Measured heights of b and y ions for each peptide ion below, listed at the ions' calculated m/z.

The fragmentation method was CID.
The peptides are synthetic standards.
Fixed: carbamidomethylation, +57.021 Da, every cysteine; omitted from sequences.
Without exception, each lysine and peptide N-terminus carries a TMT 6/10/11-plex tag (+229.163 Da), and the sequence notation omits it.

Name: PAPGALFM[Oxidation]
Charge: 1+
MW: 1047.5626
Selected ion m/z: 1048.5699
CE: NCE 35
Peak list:
moz: 398.26 | rel: 3601 | ann: b2
moz: 495.31 | rel: 100 | ann: b3
moz: 552.33 | rel: 600 | ann: b4
moz: 623.37 | rel: 3000 | ann: b5
moz: 651.32 | rel: 4299 | ann: y6
moz: 722.35 | rel: 100 | ann: y7
moz: 736.46 | rel: 5600 | ann: b6
moz: 883.52 | rel: 9999 | ann: b7
$$$$

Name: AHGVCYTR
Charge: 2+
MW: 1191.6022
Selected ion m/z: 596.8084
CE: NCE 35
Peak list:
moz: 175.12 | rel: 769 | ann: y1
moz: 301.21 | rel: 6152 | ann: b1
moz: 377.70 | rel: 6152 | ann: b5++
moz: 438.27 | rel: 4614 | ann: b2
moz: 439.23 | rel: 2307 | ann: y3
moz: 446.71 | rel: 3845 | ann: y7++
moz: 459.23 | rel: 1538 | ann: b6++
moz: 495.29 | rel: 5385 | ann: b3
moz: 509.75 | rel: 769 | ann: b7++
moz: 698.33 | rel: 2307 | ann: y5
moz: 754.39 | rel: 1538 | ann: b5
moz: 755.35 | rel: 8461 | ann: y6
moz: 892.41 | rel: 9999 | ann: y7
moz: 917.45 | rel: 2307 | ann: b6
moz: 1018.50 | rel: 3076 | ann: b7
$$$$

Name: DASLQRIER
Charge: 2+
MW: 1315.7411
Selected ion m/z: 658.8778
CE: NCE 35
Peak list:
moz: 304.16 | rel: 100 | ann: y2
moz: 345.20 | rel: 3000 | ann: b1
moz: 416.23 | rel: 300 | ann: b2
moz: 417.25 | rel: 400 | ann: y3
moz: 451.26 | rel: 400 | ann: y7++
moz: 486.78 | rel: 9999 | ann: y8++
moz: 503.27 | rel: 300 | ann: b3
moz: 507.30 | rel: 300 | ann: b7++
moz: 571.82 | rel: 3501 | ann: b8++
moz: 573.35 | rel: 300 | ann: y4
moz: 616.35 | rel: 800 | ann: b4
moz: 701.41 | rel: 100 | ann: y5
moz: 744.41 | rel: 300 | ann: b5
moz: 900.51 | rel: 200 | ann: b6
moz: 901.52 | rel: 200 | ann: y7
moz: 972.56 | rel: 2099 | ann: y8
moz: 1013.59 | rel: 200 | ann: b7
moz: 1142.64 | rel: 3100 | ann: b8
$$$$

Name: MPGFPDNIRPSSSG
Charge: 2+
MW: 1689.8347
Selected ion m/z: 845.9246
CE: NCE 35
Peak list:
moz: 361.21 | rel: 4482 | ann: b1
moz: 434.19 | rel: 575 | ann: y5
moz: 458.26 | rel: 460 | ann: b2
moz: 515.28 | rel: 1034 | ann: b3
moz: 588.79 | rel: 460 | ann: y11++
moz: 590.29 | rel: 460 | ann: y6
moz: 617.30 | rel: 230 | ann: y12++
moz: 629.33 | rel: 2413 | ann: b9++
moz: 662.35 | rel: 2184 | ann: b4
moz: 665.82 | rel: 1609 | ann: y13++
moz: 677.86 | rel: 345 | ann: b10++
moz: 703.37 | rel: 575 | ann: y7
moz: 721.38 | rel: 460 | ann: b11++
moz: 759.41 | rel: 1379 | ann: b5
moz: 764.89 | rel: 230 | ann: b12++
moz: 808.41 | rel: 2873 | ann: b13++
moz: 817.42 | rel: 6894 | ann: y8
moz: 874.43 | rel: 3679 | ann: b6
moz: 932.44 | rel: 230 | ann: y9
moz: 988.48 | rel: 460 | ann: b7
moz: 1029.50 | rel: 3794 | ann: y10
moz: 1101.56 | rel: 460 | ann: b8
moz: 1176.56 | rel: 460 | ann: y11
moz: 1233.59 | rel: 460 | ann: y12
moz: 1257.66 | rel: 230 | ann: b9
moz: 1330.64 | rel: 9999 | ann: y13
$$$$

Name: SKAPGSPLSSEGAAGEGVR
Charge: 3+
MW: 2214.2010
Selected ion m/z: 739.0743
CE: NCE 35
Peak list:
moz: 317.20 | rel: 300 | ann: b1
moz: 331.21 | rel: 2400 | ann: y3
moz: 337.73 | rel: 1400 | ann: b2++
moz: 358.69 | rel: 200 | ann: y8++
moz: 373.25 | rel: 3701 | ann: b3++
moz: 421.78 | rel: 400 | ann: b4++
moz: 423.21 | rel: 400 | ann: y9++
moz: 450.29 | rel: 1899 | ann: b5++
moz: 460.25 | rel: 400 | ann: y4
moz: 466.73 | rel: 100 | ann: y10++
moz: 493.81 | rel: 9999 | ann: b6++
moz: 517.27 | rel: 1600 | ann: y5
moz: 542.33 | rel: 500 | ann: b7++
moz: 588.31 | rel: 2600 | ann: y6
moz: 598.87 | rel: 8100 | ann: b8++
moz: 615.31 | rel: 1400 | ann: y13++
moz: 642.39 | rel: 4699 | ann: b9++
moz: 659.35 | rel: 1899 | ann: y7
moz: 674.46 | rel: 1500 | ann: b2
moz: 685.91 | rel: 2800 | ann: b10++
moz: 687.34 | rel: 600 | ann: y15++
moz: 716.37 | rel: 7699 | ann: y8
moz: 745.50 | rel: 1899 | ann: b3
moz: 750.43 | rel: 3701 | ann: b11++
moz: 771.38 | rel: 200 | ann: y17++
moz: 778.94 | rel: 3401 | ann: b12++
moz: 814.46 | rel: 4399 | ann: b13++
moz: 845.41 | rel: 2500 | ann: y9
moz: 849.97 | rel: 3501 | ann: b14++
moz: 878.49 | rel: 1500 | ann: b15++
moz: 899.57 | rel: 700 | ann: b5
moz: 932.44 | rel: 3601 | ann: y10
moz: 943.01 | rel: 3501 | ann: b16++
moz: 950.01 | rel: 1000 | ann: y18++
moz: 971.52 | rel: 1800 | ann: b17++
moz: 986.60 | rel: 3000 | ann: b6
moz: 1019.48 | rel: 6401 | ann: y11
moz: 1021.05 | rel: 2099 | ann: b18++
moz: 1132.56 | rel: 1100 | ann: y12
moz: 1196.74 | rel: 300 | ann: b8
moz: 1229.61 | rel: 3899 | ann: y13
moz: 1283.77 | rel: 200 | ann: b9
moz: 1316.64 | rel: 600 | ann: y14
moz: 1373.67 | rel: 300 | ann: y15
moz: 1470.72 | rel: 1600 | ann: y16
moz: 1541.76 | rel: 300 | ann: y17
$$$$

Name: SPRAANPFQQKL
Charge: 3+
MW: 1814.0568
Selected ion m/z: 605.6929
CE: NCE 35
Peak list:
moz: 245.18 | rel: 869 | ann: y2++
moz: 285.68 | rel: 1739 | ann: b3++
moz: 317.20 | rel: 2610 | ann: b1
moz: 356.72 | rel: 869 | ann: b5++
moz: 373.24 | rel: 1739 | ann: y4++
moz: 414.26 | rel: 7394 | ann: b2
moz: 446.78 | rel: 435 | ann: y5++
moz: 462.27 | rel: 5653 | ann: b7++
moz: 489.36 | rel: 6955 | ann: y2
moz: 495.30 | rel: 2174 | ann: y6++
moz: 535.80 | rel: 6521 | ann: b8++
moz: 552.32 | rel: 6087 | ann: y7++
moz: 570.36 | rel: 1305 | ann: b3
moz: 587.84 | rel: 435 | ann: y8++
moz: 617.42 | rel: 6521 | ann: y3
moz: 641.39 | rel: 435 | ann: b4
moz: 663.86 | rel: 5219 | ann: b10++
moz: 712.43 | rel: 869 | ann: b5
moz: 745.48 | rel: 9999 | ann: y4
moz: 749.94 | rel: 7394 | ann: y11++
moz: 826.47 | rel: 4348 | ann: b6
moz: 842.49 | rel: 435 | ann: b11++
moz: 892.55 | rel: 2174 | ann: y5
moz: 989.60 | rel: 4782 | ann: y6
moz: 1070.59 | rel: 1305 | ann: b8
moz: 1103.64 | rel: 435 | ann: y7
moz: 1198.65 | rel: 869 | ann: b9
moz: 1326.71 | rel: 435 | ann: b10
$$$$

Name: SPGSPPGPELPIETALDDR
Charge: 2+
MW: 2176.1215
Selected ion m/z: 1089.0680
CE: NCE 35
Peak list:
moz: 317.20 | rel: 700 | ann: b1
moz: 405.17 | rel: 300 | ann: y3
moz: 471.28 | rel: 900 | ann: b3
moz: 515.26 | rel: 100 | ann: y9++
moz: 518.26 | rel: 300 | ann: y4
moz: 558.31 | rel: 4699 | ann: b4
moz: 589.29 | rel: 500 | ann: y5
moz: 655.36 | rel: 400 | ann: b5
moz: 684.85 | rel: 400 | ann: y12++
moz: 690.34 | rel: 1400 | ann: y6
moz: 713.36 | rel: 200 | ann: y13++
moz: 752.41 | rel: 200 | ann: b6
moz: 761.89 | rel: 900 | ann: y14++
moz: 809.44 | rel: 600 | ann: b7
moz: 810.42 | rel: 9999 | ann: y15++
moz: 819.38 | rel: 700 | ann: y7
moz: 853.93 | rel: 400 | ann: y16++
moz: 882.44 | rel: 100 | ann: y17++
moz: 930.97 | rel: 4399 | ann: y18++
moz: 932.47 | rel: 700 | ann: y8
moz: 1029.52 | rel: 5000 | ann: y9
moz: 1035.53 | rel: 2300 | ann: b9
moz: 1142.61 | rel: 2600 | ann: y10
moz: 1148.61 | rel: 1999 | ann: b10
moz: 1271.65 | rel: 100 | ann: y11
moz: 1358.75 | rel: 300 | ann: b12
moz: 1368.70 | rel: 1400 | ann: y12
moz: 1425.72 | rel: 3000 | ann: y13
moz: 1487.79 | rel: 900 | ann: b13
moz: 1522.77 | rel: 2199 | ann: y14
moz: 1588.84 | rel: 100 | ann: b14
moz: 1619.83 | rel: 4499 | ann: y15
moz: 1706.86 | rel: 400 | ann: y16
moz: 1763.88 | rel: 300 | ann: y17
moz: 1772.96 | rel: 200 | ann: b16
moz: 1860.93 | rel: 2800 | ann: y18
moz: 1887.99 | rel: 1400 | ann: b17
$$$$

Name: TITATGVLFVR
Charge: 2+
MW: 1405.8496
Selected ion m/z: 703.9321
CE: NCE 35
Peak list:
moz: 274.19 | rel: 200 | ann: y2
moz: 331.22 | rel: 4199 | ann: b1
moz: 421.26 | rel: 700 | ann: y3
moz: 444.30 | rel: 3798 | ann: b2
moz: 534.34 | rel: 1000 | ann: y4
moz: 545.35 | rel: 3100 | ann: b3
moz: 616.39 | rel: 2500 | ann: b4
moz: 633.41 | rel: 500 | ann: y5
moz: 690.43 | rel: 2099 | ann: y6
moz: 717.43 | rel: 1500 | ann: b5
moz: 774.46 | rel: 4699 | ann: b6
moz: 791.48 | rel: 3200 | ann: y7
moz: 862.51 | rel: 3899 | ann: y8
moz: 873.52 | rel: 6601 | ann: b7
moz: 963.56 | rel: 9999 | ann: y9
moz: 986.61 | rel: 5600 | ann: b8
moz: 1076.65 | rel: 6699 | ann: y10
moz: 1133.68 | rel: 3100 | ann: b9
moz: 1232.75 | rel: 2400 | ann: b10
$$$$